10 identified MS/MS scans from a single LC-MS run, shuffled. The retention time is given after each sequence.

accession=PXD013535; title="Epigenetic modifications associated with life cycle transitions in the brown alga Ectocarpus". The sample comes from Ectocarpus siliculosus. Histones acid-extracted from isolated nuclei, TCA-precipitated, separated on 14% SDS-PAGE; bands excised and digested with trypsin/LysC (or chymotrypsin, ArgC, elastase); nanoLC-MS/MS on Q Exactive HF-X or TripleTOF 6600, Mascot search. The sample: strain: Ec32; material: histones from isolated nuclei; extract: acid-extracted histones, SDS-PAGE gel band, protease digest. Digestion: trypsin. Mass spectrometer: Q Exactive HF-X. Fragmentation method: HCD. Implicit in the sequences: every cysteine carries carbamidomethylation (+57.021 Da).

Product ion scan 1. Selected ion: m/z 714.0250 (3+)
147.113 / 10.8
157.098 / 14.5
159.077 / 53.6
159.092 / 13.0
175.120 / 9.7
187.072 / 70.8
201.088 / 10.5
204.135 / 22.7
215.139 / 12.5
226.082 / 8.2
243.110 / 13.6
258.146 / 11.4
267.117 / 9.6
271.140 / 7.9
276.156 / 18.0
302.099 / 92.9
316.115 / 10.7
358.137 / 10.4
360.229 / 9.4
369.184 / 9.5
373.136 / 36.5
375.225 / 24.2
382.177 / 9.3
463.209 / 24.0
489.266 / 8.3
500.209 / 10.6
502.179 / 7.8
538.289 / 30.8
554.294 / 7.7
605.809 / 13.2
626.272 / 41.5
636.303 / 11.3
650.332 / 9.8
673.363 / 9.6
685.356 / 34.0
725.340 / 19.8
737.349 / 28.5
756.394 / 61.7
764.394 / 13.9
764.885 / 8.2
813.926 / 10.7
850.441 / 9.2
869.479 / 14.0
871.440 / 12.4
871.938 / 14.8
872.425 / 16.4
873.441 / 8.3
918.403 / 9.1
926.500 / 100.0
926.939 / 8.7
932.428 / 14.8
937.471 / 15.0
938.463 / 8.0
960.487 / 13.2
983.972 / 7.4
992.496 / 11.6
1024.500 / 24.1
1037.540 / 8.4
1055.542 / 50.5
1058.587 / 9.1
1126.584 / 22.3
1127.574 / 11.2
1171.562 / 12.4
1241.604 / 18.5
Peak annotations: y7 737.349; y10 1024.500; y2 204.135; y9 937.471; y16^2 isotope 871.938; b2 157.098; y14^2 764.394; y18-64^2 960.487; y11 1171.562; y16^2 871.440; y18^2 992.496; y6 636.303; y1 147.113; y15^2 813.926; int NQD 358.137; y12^2 650.332; y7^2 369.184; y4 360.229; b4-17 382.177; y8 850.441; y17-17^2 926.939; y5 489.266; b3 271.140; y18-17^2 983.972
Interpretation: GVNQDVLDKFSSLTM[Oxidation]EGVGK (confident)
Retention time: 70.8 min

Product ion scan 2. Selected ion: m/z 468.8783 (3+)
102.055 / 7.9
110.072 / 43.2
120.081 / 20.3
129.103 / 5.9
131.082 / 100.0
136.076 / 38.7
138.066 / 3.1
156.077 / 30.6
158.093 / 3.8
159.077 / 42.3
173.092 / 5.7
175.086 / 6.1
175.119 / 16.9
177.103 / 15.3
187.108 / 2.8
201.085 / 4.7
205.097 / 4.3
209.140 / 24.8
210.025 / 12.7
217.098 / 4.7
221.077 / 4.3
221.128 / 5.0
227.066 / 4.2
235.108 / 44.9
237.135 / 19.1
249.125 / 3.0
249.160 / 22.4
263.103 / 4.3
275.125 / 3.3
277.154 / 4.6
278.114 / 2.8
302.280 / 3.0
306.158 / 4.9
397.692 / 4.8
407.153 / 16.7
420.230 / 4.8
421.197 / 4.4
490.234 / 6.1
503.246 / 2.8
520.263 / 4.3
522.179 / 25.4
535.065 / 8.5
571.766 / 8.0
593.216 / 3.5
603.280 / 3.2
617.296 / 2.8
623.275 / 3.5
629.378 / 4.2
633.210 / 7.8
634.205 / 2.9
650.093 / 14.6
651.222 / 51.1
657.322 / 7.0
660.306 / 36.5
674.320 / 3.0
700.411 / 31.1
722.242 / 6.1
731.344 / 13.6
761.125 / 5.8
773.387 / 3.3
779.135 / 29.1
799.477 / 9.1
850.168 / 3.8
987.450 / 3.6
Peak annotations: a2 235.108; immonium H 110.072; immonium Y 136.076; y1 156.077; immonium F 120.081; y10^2 571.766; y6 657.322; y9^2 490.234; y7^2 397.692; y4 421.197; b2 263.103; y5 520.263; y2-18 275.125; y1-18 138.066
Interpretation: DFYNAHHVGAHH (confident)
Retention time: 22.1 min

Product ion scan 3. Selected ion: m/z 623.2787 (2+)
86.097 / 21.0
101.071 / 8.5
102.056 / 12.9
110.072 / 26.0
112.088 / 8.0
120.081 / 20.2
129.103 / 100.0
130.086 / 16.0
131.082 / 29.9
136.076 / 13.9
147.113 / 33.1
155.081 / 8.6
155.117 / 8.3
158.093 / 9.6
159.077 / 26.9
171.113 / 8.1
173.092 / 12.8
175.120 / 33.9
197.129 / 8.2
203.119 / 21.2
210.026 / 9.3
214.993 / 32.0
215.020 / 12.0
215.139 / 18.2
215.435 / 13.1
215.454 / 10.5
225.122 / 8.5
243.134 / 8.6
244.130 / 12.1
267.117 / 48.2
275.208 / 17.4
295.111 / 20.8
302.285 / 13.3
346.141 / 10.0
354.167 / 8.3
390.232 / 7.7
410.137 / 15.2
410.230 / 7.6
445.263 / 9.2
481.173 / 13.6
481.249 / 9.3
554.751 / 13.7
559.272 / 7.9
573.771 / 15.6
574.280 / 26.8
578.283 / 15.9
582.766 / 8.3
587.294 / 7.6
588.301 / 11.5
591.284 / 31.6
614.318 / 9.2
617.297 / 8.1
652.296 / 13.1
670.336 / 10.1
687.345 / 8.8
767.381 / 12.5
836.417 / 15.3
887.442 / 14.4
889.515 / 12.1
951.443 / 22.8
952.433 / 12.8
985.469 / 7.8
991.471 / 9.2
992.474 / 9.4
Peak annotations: y1-18 129.103; a2 267.117; y1 147.113; y8 951.443; immonium L/I 86.097; b2 295.111; immonium F 120.081; y2 275.208; y1-17 130.086; y7 836.417; b3 410.137; y8-64 887.442; b4 481.173; y5 652.296; y5-64 588.301; b3-64 346.141; y3 390.232
Interpretation: M[Oxidation]FDAIM[Oxidation]DDKK (confident)
Retention time: 28.0 min

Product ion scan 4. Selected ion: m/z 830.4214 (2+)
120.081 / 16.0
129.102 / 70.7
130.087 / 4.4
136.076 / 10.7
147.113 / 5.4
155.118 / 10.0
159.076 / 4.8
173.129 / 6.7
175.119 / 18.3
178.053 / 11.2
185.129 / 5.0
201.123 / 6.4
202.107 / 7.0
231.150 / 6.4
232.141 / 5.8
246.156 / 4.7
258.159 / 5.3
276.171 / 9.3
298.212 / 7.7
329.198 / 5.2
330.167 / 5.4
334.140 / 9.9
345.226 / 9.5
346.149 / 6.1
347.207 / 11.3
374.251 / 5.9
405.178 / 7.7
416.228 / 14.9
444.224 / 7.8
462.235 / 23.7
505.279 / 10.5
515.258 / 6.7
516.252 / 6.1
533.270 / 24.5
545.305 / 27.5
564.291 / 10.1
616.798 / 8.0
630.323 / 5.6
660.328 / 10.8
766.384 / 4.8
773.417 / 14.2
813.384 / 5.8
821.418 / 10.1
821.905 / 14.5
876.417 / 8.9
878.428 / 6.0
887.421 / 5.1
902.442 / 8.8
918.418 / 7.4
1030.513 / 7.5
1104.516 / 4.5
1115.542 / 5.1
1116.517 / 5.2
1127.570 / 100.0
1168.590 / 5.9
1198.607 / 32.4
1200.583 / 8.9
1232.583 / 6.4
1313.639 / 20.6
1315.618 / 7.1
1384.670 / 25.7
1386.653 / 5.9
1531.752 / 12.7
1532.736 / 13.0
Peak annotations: y10 1127.570; y11 1198.607; y5 545.305; y13 1384.670; b5 533.270; b4 462.235; y12 1313.639; y1 175.119; immonium F 120.081; p-17^2 821.905; y7 773.417; y14 1531.752; b3 347.207; y6 660.328; a5 505.279; p-18^2 821.418; y10^2 564.291; int FAD 334.140; y3 345.226; b2 276.171; y8 902.442; b8^2 444.224; int FADA 405.178; y9 1030.513; b12 1315.618; b5-18 515.258; b5-17 516.252; y2 232.141; b6 630.323; b2-18 258.159; b3-18 329.198; b8 887.421; b10 1115.542; y14^2 766.384
Interpretation: KFADAPQEIDAELGR (confident)
Retention time: 53.7 min

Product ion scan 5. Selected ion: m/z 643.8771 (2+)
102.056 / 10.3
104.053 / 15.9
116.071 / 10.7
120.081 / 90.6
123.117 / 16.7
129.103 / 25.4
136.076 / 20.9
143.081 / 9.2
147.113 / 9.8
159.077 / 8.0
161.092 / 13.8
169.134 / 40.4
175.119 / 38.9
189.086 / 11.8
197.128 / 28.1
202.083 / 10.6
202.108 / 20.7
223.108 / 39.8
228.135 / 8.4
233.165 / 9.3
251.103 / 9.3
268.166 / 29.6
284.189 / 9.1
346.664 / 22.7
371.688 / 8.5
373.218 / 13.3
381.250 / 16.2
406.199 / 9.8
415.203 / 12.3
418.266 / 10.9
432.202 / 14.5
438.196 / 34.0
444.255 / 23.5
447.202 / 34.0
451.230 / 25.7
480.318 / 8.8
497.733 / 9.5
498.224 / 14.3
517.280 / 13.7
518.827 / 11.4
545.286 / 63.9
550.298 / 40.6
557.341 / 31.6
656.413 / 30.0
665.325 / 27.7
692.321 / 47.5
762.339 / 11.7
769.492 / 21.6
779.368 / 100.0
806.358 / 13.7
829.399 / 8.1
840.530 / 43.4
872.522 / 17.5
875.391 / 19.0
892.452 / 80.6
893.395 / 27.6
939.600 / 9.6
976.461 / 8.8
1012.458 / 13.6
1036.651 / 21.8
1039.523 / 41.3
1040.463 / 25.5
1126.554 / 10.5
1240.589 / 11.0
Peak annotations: y8 840.530; a2 223.108; y1 175.119; y5 557.341; y6 656.413; int PVA 268.166; y4 444.255; y10 1036.651; y7 769.492; immonium Y 136.076; int PVAL 381.250; y3 373.218; y10^2 518.827; y9 939.600; b2 251.103; int PVALV 480.318
Interpretation: SYPVALVLAPTR (confident)
Probable co-eluting peptide: RGMSIM[Oxidation]NSFINDVFER (3+, m/z 644.64): b4 432.202; y3 451.230; b5 545.286; y4 550.298; y5 665.325; b6 692.321; y6 779.368; y7 892.452; b8 893.395; y8 1039.523; b9 1040.463; y9 1126.554; y10 1240.589
Retention time: 70.1 min

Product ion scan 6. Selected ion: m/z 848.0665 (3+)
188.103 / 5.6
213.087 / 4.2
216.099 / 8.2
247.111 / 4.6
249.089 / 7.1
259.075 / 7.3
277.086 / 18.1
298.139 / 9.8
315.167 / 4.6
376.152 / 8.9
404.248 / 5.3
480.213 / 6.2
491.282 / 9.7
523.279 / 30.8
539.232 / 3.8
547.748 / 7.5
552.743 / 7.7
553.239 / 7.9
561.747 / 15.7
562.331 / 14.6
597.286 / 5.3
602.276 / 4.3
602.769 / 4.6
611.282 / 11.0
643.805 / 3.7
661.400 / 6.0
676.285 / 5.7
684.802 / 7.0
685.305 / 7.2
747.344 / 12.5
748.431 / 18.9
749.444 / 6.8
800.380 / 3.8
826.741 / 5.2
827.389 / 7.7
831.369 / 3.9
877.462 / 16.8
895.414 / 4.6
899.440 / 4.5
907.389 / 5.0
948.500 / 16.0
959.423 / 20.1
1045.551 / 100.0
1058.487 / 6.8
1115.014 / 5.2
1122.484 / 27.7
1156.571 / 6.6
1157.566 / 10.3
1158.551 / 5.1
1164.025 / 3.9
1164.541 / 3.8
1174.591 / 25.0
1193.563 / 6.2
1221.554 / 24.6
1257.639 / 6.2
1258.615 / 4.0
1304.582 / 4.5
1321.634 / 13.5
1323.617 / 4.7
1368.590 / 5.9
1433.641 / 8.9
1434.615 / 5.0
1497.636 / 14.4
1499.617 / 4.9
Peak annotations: y11 1045.551; y11^2 523.279; b9 1122.484; y12 1174.591; b10 1221.554; b8 959.423; int M[Oxidation]E 277.086; y9 877.462; y10 948.500; b9^2 561.747; b12 1497.636; y13 1321.634; b6 747.344; b10^2 611.282; y12-17 1157.566; b3-17 298.139; y5 491.282; int PDY 376.152; b12-64 1433.641; b2 216.099; b9-17^2 553.239; b9-18^2 552.743; int M[Oxidation]E-18 259.075; b11^2 isotope 685.305; int M[Oxidation]E-28 249.089; b11^2 684.802; b9-64 1058.487; y12-18 1156.571; y13-64 1257.639; b8^2 480.213; a10 1193.563; b11 1368.590; b11-17^2 676.285; a2 188.103; y4 404.248; b3 315.167; b10-17^2 602.769; int VM[Oxidation] 247.111; b10-18^2 602.276; int PD 213.087
Interpretation: NTVM[Oxidation]REPDYVM[Oxidation]EPAESVASSAVK (confident)
Retention time: 49.1 min

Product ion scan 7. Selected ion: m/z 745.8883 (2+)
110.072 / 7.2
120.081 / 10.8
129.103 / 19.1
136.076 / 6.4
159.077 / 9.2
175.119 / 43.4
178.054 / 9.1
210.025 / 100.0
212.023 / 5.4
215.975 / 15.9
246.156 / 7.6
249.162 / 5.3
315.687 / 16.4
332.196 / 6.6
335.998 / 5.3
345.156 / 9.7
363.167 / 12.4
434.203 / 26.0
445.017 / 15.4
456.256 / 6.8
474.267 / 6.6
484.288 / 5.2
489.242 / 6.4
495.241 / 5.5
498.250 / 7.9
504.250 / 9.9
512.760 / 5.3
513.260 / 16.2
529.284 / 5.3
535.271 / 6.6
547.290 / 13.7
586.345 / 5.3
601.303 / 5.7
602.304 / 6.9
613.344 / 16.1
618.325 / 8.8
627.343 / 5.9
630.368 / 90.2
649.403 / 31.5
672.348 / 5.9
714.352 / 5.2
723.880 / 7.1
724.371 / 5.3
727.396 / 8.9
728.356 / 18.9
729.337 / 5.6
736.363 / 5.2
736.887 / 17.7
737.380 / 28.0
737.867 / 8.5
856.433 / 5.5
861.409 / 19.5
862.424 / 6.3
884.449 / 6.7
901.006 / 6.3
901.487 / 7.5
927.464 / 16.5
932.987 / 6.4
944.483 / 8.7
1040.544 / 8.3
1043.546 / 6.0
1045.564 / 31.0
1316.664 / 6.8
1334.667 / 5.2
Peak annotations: y5 630.368; y1 175.119; p-17^2 737.380; b4 434.203; b8 861.409; p-18^2 736.887; y8-17 927.464; y5-17 613.344; b5 547.290; b3 363.167; immonium F 120.081; b3-18 345.156; y6-18 727.396; b6 618.325; y8 944.483; y9-17 1040.544; int PTTR 456.256; b12 1316.664; y12^2 672.348; b6-17 601.303; y7-17 856.433; y9^2 529.284
Interpretation: FSQALAQDPTTRR (confident)
Retention time: 32.5 min

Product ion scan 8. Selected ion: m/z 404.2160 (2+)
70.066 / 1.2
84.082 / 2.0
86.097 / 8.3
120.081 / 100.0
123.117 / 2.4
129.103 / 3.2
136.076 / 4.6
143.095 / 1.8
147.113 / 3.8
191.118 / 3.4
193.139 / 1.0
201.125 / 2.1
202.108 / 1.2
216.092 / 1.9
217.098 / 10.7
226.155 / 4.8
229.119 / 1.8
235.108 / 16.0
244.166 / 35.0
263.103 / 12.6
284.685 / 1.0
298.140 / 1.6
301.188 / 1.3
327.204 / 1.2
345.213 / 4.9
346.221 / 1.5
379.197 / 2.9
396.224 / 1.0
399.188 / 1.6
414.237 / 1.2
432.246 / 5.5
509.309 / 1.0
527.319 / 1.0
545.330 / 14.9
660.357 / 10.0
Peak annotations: immonium F 120.081; y2 244.166; a2 235.108; y5 545.330; b2 263.103; y6 660.357; immonium L/I 86.097; y4 432.246; y3 345.213; y2-18 226.155; y1 147.113; y1-18 129.103; int LS 201.125; immonium K-17 84.082; int DL 229.119; y3-18 327.204; y4-18 414.237; immonium P 70.066; y5-18 527.319
Interpretation: FDLSTPK (confident)
Retention time: 42.9 min

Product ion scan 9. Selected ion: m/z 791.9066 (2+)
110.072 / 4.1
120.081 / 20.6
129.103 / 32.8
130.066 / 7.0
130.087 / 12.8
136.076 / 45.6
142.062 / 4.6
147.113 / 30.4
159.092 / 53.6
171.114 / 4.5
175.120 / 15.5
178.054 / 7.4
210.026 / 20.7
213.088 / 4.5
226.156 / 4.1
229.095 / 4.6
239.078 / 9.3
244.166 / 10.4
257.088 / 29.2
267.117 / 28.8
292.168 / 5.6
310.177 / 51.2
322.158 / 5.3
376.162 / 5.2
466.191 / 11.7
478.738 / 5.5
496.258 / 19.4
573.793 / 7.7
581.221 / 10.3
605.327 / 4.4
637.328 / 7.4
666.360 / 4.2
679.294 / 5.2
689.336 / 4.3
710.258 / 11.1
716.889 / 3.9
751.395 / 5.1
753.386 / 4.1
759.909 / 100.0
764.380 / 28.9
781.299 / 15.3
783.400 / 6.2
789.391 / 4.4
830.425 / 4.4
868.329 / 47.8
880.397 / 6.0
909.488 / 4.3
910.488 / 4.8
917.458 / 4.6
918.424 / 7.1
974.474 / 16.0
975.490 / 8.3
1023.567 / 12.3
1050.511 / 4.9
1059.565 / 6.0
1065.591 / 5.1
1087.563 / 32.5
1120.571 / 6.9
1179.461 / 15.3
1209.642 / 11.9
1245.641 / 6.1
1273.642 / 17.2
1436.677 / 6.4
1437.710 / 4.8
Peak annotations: p-64^2 759.909; immonium W 159.092; y2 310.177; immonium Y 136.076; y1-18 129.103; b11 1087.563; y1 147.113; y3 496.258; b12 1273.642; b10 974.474; y1-17 130.087; b11-64 1023.567; b12-64 1209.642; b12^2 637.328; p-17^2 783.400; a12 1245.641; a11 1059.565; y2-18 292.168; b10-18^2 478.738; y8 isotope 910.488; b9 917.458; b8 830.425; y8 909.488; y5 666.360; y6 753.386
Interpretation: RVAM[Oxidation]EAGVSGLWYK (confident)
Retention time: 47.8 min

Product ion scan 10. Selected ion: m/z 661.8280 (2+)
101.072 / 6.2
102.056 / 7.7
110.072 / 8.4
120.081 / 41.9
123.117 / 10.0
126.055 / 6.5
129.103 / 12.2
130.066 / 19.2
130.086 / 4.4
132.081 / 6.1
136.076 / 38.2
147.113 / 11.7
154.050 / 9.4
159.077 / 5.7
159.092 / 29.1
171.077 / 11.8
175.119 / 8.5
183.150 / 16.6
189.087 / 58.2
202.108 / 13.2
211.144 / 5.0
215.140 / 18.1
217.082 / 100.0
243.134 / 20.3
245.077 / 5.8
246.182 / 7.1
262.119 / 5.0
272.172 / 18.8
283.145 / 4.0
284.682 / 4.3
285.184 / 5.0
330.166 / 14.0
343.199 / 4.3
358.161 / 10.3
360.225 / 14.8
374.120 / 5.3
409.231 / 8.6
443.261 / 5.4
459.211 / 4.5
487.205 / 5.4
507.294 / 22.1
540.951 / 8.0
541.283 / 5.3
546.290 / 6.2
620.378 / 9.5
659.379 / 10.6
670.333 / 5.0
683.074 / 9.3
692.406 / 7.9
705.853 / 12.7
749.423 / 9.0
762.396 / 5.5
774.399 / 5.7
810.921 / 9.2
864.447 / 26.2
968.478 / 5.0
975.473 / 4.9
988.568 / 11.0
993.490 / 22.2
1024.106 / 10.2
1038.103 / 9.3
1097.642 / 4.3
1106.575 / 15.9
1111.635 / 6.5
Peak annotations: b2 217.082; a2 189.087; immonium F 120.081; y7 864.447; y8 993.490; y4 507.294; int EL 243.134; int EL-28 215.140; y9 1106.575; y3 360.225; b3 330.166; y1-18 129.103; y1 147.113; int LED 358.161; y5 620.378; y6 749.423; immonium E 102.056; y2 246.182; int ED 245.077; int ELED 487.205; int EDE 374.120; int FN 262.119; y8-18 975.473; b4 459.211; y1-17 130.086; y3-17 343.199
Interpretation: SELEDEIFNVK (confident)
Retention time: 67.4 min